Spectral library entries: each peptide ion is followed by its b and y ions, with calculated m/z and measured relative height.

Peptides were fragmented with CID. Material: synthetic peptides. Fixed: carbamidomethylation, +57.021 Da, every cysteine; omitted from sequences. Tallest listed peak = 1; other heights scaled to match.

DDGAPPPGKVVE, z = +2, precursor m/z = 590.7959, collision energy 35
'231.061': 0.054 "b(2)"
'247.129': 0.031 "y(2)"
'288.083': 0.236 "b(3)"
'314.687': 0.009 "y(6)^2"
'346.197': 0.006 "y(3)"
'359.120': 0.407 "b(4)"
'363.213': 0.017 "y(7)^2"
'411.740': 0.850 "y(8)^2"
'418.201': 0.003 "b(9)^2"
'447.258': 0.006 "y(9)^2"
'456.173': 0.028 "b(5)"
'467.735': 0.033 "b(10)^2"
'474.292': 0.004 "y(4)"
'475.769': 0.023 "y(10)^2"
'517.269': 0.186 "b(11)^2"
'531.314': 0.006 "y(5)"
'533.282': 0.080 "y(11)^2"
'553.225': 0.011 "b(6)"
'628.366': 0.025 "y(6)"
'650.278': 0.003 "b(7)"
'707.299': 0.003 "b(8)"
'725.419': 0.069 "y(7)"
'822.472': 1.000 "y(8)"
'835.394': 0.017 "b(9)"
'893.509': 0.004 "y(9)"
'934.463': 0.079 "b(10)"
'950.531': 0.005 "y(10)"
'1033.531': 0.108 "b(11)"
'1065.557': 0.001 "y(11)"

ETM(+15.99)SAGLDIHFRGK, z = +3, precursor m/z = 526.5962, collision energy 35
'204.134': 0.007 "y(2)"
'231.098': 0.010 "b(2)"
'254.156': 0.012 "y(4)^2"
'322.685': 0.025 "y(5)^2"
'360.235': 0.130 "y(3)"
'378.133': 0.006 "b(3)"
'379.227': 0.297 "y(6)^2"
'436.741': 0.196 "y(7)^2"
'465.165': 0.018 "b(4)"
'493.283': 0.180 "y(8)^2"
'507.304': 0.035 "y(4)"
'521.793': 1.000 "y(9)^2"
'536.202': 0.018 "b(5)"
'536.242': 0.018 "b(10)^2"
'557.312': 0.427 "y(10)^2"
'600.828': 0.445 "y(11)^2"
'644.363': 0.032 "y(5)"
'674.346': 0.159 "y(12)^2"
'706.308': 0.006 "b(7)"
'716.338': 0.022 "b(13)^2"
'724.869': 0.012 "y(13)^2"
'757.447': 0.003 "y(6)"
'821.335': 0.011 "b(8)"
'872.474': 0.006 "y(7)"
'934.419': 0.001 "b(9)"
'1200.648': 0.001 "y(11)"

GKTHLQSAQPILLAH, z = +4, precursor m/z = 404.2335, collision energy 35
'142.082': 0.001 "b(4)^3"
'156.077': 0.017 "y(1)"
'170.603': 0.003 "y(3)^2"
'186.124': 0.001 "b(2)"
'222.462': 0.001 "b(6)^3"
'227.114': 0.057 "y(2)"
'227.145': 0.057 "y(4)^2"
'269.161': 0.002 "b(5)^2"
'275.152': 0.001 "b(8)^3"
'283.687': 0.002 "y(5)^2"
'287.171': 0.001 "b(3)"
'317.838': 0.047 "b(9)^3"
'332.213': 0.224 "y(6)^2"
'333.190': 0.087 "b(6)^2"
'340.198': 0.119 "y(3)"
'350.189': 0.081 "b(10)^3"
'376.706': 0.009 "b(7)^2"
'387.884': 0.942 "b(11)^3"
'396.242': 0.006 "y(7)^2"
'412.225': 0.027 "b(8)^2"
'424.230': 0.002 "b(4)"
'425.579': 0.090 "b(12)^3"
'431.761': 0.002 "y(8)^2"
'443.254': 0.001 "y(12)^3"
'453.282': 1.000 "y(4)"
'463.273': 0.012 "b(13)^3"
'475.277': 0.003 "y(9)^2"
'476.254': 0.579 "b(9)^2"
'476.937': 0.362 "y(13)^3"
'486.952': 0.004 "b(14)^3"
'519.635': 0.005 "y(14)^3"
'524.780': 0.257 "b(10)^2"
'537.314': 0.002 "b(5)"
'539.306': 0.009 "y(10)^2"
'566.366': 0.013 "y(5)"
'581.322': 0.181 "b(11)^2"
'595.848': 0.001 "y(11)^2"
'637.864': 0.021 "b(12)^2"
'663.419': 0.023 "y(6)"
'664.378': 0.011 "y(12)^2"
'665.373': 0.005 "b(6)"
'694.406': 0.001 "b(13)^2"
'729.925': 0.001 "b(14)^2"
'752.405': 0.001 "b(7)"
'791.477': 0.001 "y(7)"
'823.442': 0.001 "b(8)"
'951.501': 0.001 "b(9)"

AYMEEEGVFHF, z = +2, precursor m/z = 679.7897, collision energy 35
'235.108': 0.093 "b(2)"
'303.145': 0.061 "y(2)"
'366.148': 0.059 "b(3)"
'368.177': 0.008 "y(6)^2"
'450.214': 0.233 "y(3)"
'495.191': 0.100 "b(4)"
'497.219': 0.064 "y(8)^2"
'549.282': 0.160 "y(4)"
'562.740': 0.337 "y(9)^2"
'597.250': 1.000 "b(10)^2"
'606.303': 0.369 "y(5)"
'624.233': 0.134 "b(5)"
'644.271': 0.079 "y(10)^2"
'735.346': 0.237 "y(6)"
'753.276': 0.135 "b(6)"
'810.297': 0.104 "b(7)"
'864.389': 0.230 "y(7)"
'909.366': 0.162 "b(8)"
'993.431': 0.260 "y(8)"
'1056.434': 0.059 "b(9)"
'1124.472': 0.256 "y(9)"
'1193.493': 0.061 "b(10)"
'1287.535': 0.001 "y(10)"

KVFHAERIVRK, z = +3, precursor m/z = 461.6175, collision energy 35
'147.113': 0.018 "y(1)"
'152.111': 0.001 "y(2)^2"
'188.123': 0.001 "b(3)^2"
'228.171': 0.104 "b(2)"
'258.187': 0.012 "y(4)^2"
'292.171': 0.004 "b(5)^2"
'303.214': 0.009 "y(2)"
'336.237': 0.283 "y(5)^2"
'356.692': 0.012 "b(6)^2"
'375.239': 0.046 "b(3)"
'400.759': 0.057 "y(6)^2"
'402.282': 0.040 "y(3)"
'434.743': 0.094 "b(7)^2"
'436.277': 0.310 "y(7)^2"
'491.285': 0.029 "b(8)^2"
'512.298': 0.060 "b(4)"
'515.366': 1.000 "y(4)"
'540.819': 0.034 "b(9)^2"
'583.335': 0.028 "b(5)"
'671.468': 0.040 "y(5)"
'712.378': 0.051 "b(6)"
'800.510': 0.002 "y(6)"
'868.479': 0.001 "b(7)"
'871.547': 0.003 "y(7)"
'981.563': 0.001 "b(8)"
'1008.606': 0.001 "y(8)"
'1080.631': 0.007 "b(9)"

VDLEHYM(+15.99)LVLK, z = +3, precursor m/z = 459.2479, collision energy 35
'147.113': 0.009 "y(1)"
'180.136': 0.001 "y(3)^2"
'215.103': 0.162 "b(2)"
'236.678': 0.001 "y(4)^2"
'260.197': 0.014 "y(2)"
'297.648': 0.007 "b(5)^2"
'310.196': 0.003 "y(5)^2"
'328.187': 0.016 "b(3)"
'359.265': 0.022 "y(3)"
'379.179': 0.003 "b(6)^2"
'391.728': 0.030 "y(6)^2"
'472.349': 0.028 "y(4)"
'509.239': 0.014 "b(8)^2"
'524.778': 0.099 "y(8)^2"
'558.773': 0.006 "b(9)^2"
'581.320': 0.935 "y(9)^2"
'594.288': 0.011 "b(5)"
'615.315': 0.005 "b(10)^2"
'619.385': 0.015 "y(5)"
'638.834': 1.000 "y(10)^2"
'757.352': 0.001 "b(6)"
'782.448': 0.025 "y(6)"
'904.387': 0.002 "b(7)"
'919.507': 0.011 "y(7)"
'1017.471': 0.010 "b(8)"
'1048.550': 0.001 "y(8)"
'1116.539': 0.004 "b(9)"